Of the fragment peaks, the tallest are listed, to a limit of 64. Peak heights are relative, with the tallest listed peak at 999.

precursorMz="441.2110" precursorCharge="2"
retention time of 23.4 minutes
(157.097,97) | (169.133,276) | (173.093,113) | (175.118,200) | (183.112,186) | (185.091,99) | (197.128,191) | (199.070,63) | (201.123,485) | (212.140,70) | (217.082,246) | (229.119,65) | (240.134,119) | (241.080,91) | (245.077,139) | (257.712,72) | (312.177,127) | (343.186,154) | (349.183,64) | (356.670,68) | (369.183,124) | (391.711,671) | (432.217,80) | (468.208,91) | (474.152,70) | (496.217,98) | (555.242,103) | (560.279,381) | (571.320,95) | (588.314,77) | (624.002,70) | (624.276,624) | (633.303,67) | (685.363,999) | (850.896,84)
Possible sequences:
1. GSLGAM(ox)SSR 99%
Modifications: oxidation on M6
Fragment ions: 175.118 (y(1)); 240.134 (b(3)-H2O); 349.183 (y(3)); 369.183 (y(7)^2); 432.217 (y(4)-CH4SO); 496.217 (y(4)); 560.279 (y(6)-CH4SO); 624.276 (y(6))

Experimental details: Derived from Aquifex aeolicus. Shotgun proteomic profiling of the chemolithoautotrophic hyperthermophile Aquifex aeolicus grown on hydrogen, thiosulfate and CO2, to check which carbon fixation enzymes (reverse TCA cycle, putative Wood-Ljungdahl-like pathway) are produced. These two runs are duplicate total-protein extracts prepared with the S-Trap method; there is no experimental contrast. Sample conditions: strain: VF5; material: cells; medium: SME mineral medium with thiosulfate under H2/CO2; time: late exponential phase; extract: total protein extract (5% SDS), S-Trap digestion. Enzyme used for proteolysis: trypsin. Precursors were fragmented using HCD; instrument: Q Exactive.